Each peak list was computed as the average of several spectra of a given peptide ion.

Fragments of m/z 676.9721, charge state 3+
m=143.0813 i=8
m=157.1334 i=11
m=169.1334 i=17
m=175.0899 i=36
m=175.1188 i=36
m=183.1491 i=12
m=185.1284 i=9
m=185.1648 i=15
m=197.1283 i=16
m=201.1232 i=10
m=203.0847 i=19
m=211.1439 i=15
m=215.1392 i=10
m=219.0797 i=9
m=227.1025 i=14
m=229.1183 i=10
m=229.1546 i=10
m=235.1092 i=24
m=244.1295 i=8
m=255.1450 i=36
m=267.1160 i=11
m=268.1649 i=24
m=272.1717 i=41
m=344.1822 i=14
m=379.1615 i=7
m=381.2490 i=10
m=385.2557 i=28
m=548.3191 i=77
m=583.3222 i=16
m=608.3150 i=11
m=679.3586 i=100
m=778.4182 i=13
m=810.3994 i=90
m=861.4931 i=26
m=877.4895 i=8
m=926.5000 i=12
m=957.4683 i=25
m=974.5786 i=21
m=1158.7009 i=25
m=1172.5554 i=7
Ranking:
1. AMYSQFENTFMMYLPR [99%]
Mods: none
Formula: C92H133N21O25S3
Monoisotopic mass: 2027.8944 Da
Bonds covered: 9 of 15
Protein match: Respiratory nitrate reductase 1 beta chain (narH, P11349)
Annotation:
- 175.0899: a2
- 175.1188: y1
- 183.1491: int. LP-CO
- 203.0847: b2
- 211.1439: int. LP
- 255.1450: y2-NH3
- 272.1717: y2
- 379.1615: int. YSQ
- 385.2557: y3
- 548.3191: y4
- 679.3586: y5
- 810.3994: y6
- 957.4683: y7
- 1172.5554: y9

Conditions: Organism of origin: Escherichia coli. Fragmentation method: HCD.